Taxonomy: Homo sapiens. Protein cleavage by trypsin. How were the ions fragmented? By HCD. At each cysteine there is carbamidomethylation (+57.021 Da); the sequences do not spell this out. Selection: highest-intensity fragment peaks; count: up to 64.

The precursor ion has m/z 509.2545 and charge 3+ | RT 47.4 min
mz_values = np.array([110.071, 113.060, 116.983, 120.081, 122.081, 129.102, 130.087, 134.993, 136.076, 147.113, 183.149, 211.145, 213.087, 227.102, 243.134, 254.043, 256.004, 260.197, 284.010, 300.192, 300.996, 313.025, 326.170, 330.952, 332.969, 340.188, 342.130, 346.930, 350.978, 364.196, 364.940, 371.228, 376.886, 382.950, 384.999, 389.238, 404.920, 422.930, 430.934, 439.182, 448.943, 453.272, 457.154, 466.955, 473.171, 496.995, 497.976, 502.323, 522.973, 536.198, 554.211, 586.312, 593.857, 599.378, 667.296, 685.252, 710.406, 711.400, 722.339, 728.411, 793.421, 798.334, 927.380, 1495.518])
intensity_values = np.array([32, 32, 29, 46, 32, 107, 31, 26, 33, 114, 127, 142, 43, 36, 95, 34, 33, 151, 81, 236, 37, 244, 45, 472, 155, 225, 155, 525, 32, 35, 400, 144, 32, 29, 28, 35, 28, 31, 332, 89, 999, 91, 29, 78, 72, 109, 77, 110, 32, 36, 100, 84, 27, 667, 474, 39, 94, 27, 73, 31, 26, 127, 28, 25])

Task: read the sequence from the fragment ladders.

A neutral mass of 1524.742 Da follows from the precursor at m/z 509.2545 with charge 3+.

y ladder as read from the C-terminus, with water plus a proton (19.018) as the base:
y1 147.113: +128.095 = K
y2 260.197: +113.084 = L/I
y3 389.238: +129.041 = E
y4 502.323: +113.085 = L/I
y5 599.378: +97.055 = P
y6 728.411: +129.033 = E
Remaining mass between the last y ion and MH+: 797.34 = a gap, left open

Take a proton (1.007) as the start and read the b series from the N-terminus:
b2 211.145: +210.138 = a gap that may be L/I + P (this step gives no order)
b3 326.170: +115.025 = D
b ion 667.296: +341.126 = a gap, left open
b ion 798.334: +131.038 = M
b ion 927.380: +129.046 = E

What the steps support is {210.138}D{341.126}MEPLELK; they leave the rest open. Each L may be isoleucine.

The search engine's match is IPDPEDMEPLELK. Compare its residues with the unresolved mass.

210.138 = IP (calculated 210.137)
341.126 = PED (calculated 341.122)
Whole peptide: calculated 1524.738 Da, measured 1524.742.

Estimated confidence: 99%
Peak identities:
y1 +K	147.113
y2 +L	260.197
y3 +E	389.238
y4 +L	502.323
y5 +P	599.378
y5^2+	300.192
y6 +E	728.411
b2 +IP	211.145
b3 +D	326.170
b6 +PED	667.296
b7 +M	798.334
b8 +E	927.380
y1-H2O	129.102
y1-NH3	130.087
y3-H2O	371.228
y6-H2O	710.406
y6-NH3	711.400
a2	183.149
internal-EPL	340.188
internal-DPE	342.130
internal-PDPE	439.182
internal-PLEL	453.272
internal-DPED	457.154
internal-PEDM	473.171
internal-PDPED	554.211
internal-PDPEDM	685.252